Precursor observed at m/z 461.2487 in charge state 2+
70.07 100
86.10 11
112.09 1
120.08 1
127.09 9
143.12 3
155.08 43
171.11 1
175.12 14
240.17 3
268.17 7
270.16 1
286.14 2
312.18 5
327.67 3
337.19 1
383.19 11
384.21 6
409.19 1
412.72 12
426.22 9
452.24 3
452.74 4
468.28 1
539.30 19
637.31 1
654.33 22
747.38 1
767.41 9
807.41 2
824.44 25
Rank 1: PGLDLNHR
Reliability: 99%
Alternatives: none in contention
PTMs: none
Chemical formula: C39H64N14O12
Calculated monoisotopic mass: 920.4828 Da
Precursor mass error: +0.0 ppm
Backbone bonds with an ion: 7 of 7
Protein's organism: Bos taurus
Ion assignments:
70.07 → Imm-P
86.10 → Imm-L/I
112.09 → Imm-R-NH3
127.09 → a(2)+
143.12 → int GL-CO
155.08 → b(2)+
171.11 → int GL
175.12 → y(1)+
240.17 → a(3)+
268.17 → b(3)+
270.16 → y(4)++
286.14 → int GLD
312.18 → y(2)+
327.67 → y(5)++
383.19 → b(4)+
384.21 → y(6)++
409.19 → y(3)-NH3+
412.72 → y(7)++
426.22 → y(3)+
452.24 → precursor-H2O++
452.74 → precursor-NH3++
539.30 → y(4)+
637.31 → y(5)-NH3+
654.33 → y(5)+
747.38 → b(7)+
767.41 → y(6)+
807.41 → y(7)-NH3+
824.44 → y(7)+

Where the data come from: Sample species: Bos taurus. Digestion of the proteins employed trypsin. Data acquired on Q Exactive HF.